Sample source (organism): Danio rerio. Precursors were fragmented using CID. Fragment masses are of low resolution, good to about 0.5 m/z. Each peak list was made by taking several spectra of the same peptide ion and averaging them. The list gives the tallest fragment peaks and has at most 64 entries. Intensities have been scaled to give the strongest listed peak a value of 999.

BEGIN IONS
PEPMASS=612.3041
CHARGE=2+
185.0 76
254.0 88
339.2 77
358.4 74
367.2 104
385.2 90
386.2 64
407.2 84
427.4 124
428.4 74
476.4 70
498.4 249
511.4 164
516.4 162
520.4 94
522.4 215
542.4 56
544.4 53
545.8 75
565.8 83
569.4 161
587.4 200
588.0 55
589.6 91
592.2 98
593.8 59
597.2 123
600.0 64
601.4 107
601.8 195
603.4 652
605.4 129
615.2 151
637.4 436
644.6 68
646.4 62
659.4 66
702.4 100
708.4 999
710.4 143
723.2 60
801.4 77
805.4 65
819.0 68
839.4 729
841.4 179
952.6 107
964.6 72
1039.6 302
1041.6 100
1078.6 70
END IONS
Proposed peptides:
  LASLMADDM[+15.9949]LK	firm, 99%
PTMs: oxidation on M9
Calculated mass: 1222.5937 Da
Share of listed intensity explained: 63%
Annotation:
- 367.2: b4-H2O
- 385.2: b4
- 407.2: y3
- 498.4: b5-H2O
- 511.4: y9-H2O^2
- 516.4: b5
- 520.4: y9^2
- 522.4: y4
- 569.4: b6-H2O
- 587.4: b6
- 603.4: p-H2O^2
- 637.4: y5
- 702.4: b7
- 708.4: y6
- 839.4: y7
- 952.6: y8
- 964.6: b9
- 1039.6: y9